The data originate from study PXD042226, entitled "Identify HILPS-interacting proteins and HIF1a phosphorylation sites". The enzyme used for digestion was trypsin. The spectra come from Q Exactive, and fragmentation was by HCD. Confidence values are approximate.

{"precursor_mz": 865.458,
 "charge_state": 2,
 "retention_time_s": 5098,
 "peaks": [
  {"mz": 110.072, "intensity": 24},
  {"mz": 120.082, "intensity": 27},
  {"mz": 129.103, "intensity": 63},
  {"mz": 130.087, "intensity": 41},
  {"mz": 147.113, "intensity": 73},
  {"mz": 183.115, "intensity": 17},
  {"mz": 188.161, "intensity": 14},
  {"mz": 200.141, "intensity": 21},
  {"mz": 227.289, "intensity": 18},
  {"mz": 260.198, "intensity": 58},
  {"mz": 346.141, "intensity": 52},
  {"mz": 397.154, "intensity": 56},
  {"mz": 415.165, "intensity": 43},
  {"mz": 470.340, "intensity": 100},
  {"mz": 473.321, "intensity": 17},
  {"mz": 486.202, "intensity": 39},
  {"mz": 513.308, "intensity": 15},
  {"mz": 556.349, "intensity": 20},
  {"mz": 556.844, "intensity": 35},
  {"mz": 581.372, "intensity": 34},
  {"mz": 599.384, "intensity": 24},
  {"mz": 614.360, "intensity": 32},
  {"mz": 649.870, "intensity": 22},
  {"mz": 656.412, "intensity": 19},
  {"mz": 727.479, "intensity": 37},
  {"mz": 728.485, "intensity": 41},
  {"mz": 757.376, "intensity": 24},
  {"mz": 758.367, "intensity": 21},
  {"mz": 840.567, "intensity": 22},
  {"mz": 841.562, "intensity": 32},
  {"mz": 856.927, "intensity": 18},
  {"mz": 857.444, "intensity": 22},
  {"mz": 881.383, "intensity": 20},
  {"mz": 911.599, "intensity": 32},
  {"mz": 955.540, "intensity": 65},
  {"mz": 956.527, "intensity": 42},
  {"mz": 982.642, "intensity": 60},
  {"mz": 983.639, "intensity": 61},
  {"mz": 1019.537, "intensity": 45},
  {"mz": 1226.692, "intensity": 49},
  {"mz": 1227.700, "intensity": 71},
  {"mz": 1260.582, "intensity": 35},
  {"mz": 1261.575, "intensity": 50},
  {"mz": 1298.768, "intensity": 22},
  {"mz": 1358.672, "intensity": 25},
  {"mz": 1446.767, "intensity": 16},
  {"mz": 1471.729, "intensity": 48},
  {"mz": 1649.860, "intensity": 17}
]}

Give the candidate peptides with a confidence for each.
(pyro)-QFSSADEAALKEPIIK
ID confidence: 0.99

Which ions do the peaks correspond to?
147.113 is y1, 260.198 is y2, 470.340 is y4, 599.384 is y5, 727.479 is y6, 840.567 is y7, 911.599 is y8, 982.642 is y9, 556.349 is y10^2, 1226.692 is y11, 346.141 is b3, 1260.582 is b12, 129.103 is y1-H2O, 130.087 is y1-NH3, 581.372 is y5-H2O, 415.165 is b4-H2O, 486.202 is b5-H2O, 856.927 is parent-NH3^2, 120.082 is imm(F), 983.639 is y9 M+1, 1227.700 is y11 M+1, 1261.575 is b12 M+1